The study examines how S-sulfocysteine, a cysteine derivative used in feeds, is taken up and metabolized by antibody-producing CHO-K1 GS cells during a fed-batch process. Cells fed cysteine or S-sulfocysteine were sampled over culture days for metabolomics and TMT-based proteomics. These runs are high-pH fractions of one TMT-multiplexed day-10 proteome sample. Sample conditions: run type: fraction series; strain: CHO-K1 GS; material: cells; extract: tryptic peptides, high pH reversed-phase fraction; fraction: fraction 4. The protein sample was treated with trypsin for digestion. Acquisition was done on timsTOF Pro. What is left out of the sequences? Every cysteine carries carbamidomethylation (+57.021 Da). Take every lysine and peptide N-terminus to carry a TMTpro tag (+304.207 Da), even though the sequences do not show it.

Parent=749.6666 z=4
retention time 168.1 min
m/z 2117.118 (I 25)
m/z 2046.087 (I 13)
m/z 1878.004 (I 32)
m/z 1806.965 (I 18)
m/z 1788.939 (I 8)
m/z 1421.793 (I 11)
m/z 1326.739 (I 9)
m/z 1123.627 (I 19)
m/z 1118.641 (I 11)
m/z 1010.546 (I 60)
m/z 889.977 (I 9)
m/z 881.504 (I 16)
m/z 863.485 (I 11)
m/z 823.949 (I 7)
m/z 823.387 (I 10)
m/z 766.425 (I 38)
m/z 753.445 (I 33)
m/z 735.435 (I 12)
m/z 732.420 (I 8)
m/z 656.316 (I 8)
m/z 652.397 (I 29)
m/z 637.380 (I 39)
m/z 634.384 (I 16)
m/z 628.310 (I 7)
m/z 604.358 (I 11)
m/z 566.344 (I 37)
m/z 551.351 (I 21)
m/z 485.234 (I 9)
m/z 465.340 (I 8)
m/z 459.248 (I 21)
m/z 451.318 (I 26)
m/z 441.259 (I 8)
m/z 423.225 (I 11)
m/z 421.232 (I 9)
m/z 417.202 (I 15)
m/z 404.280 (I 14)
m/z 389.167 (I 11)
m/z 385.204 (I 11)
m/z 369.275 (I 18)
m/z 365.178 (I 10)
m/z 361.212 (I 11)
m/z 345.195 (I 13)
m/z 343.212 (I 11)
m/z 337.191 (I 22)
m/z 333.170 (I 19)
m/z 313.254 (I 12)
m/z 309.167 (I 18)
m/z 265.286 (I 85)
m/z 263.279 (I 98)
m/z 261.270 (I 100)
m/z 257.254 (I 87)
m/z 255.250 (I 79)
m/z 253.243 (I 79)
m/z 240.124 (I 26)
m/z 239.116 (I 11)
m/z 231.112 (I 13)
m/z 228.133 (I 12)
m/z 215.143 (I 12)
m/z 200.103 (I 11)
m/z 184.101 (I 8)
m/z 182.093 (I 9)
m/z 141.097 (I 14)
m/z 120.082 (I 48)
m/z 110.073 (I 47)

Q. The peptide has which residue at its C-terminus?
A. Lysine (K).

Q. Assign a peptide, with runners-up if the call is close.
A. VFTTQELVQAFTHAPAALEADK
How sure: confident

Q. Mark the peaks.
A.
  451.318 y1
  566.344 y2
  637.380 y3
  766.425 y4
  1118.641 y8
  1326.739 y10
  404.280 b1
  551.351 b2
  652.397 b3
  753.445 b4
  881.504 b5
  1010.546 b6
  1123.627 b7
  1421.793 b10
  1806.965 b13
  1878.004 b14
  2046.087 b16
  2117.118 b17
  634.384 b3-18
  735.435 b4-18
  863.485 b5-18
  1788.939 b13-18
  385.204 int AALE
  110.073 H immonium
  120.082 F immonium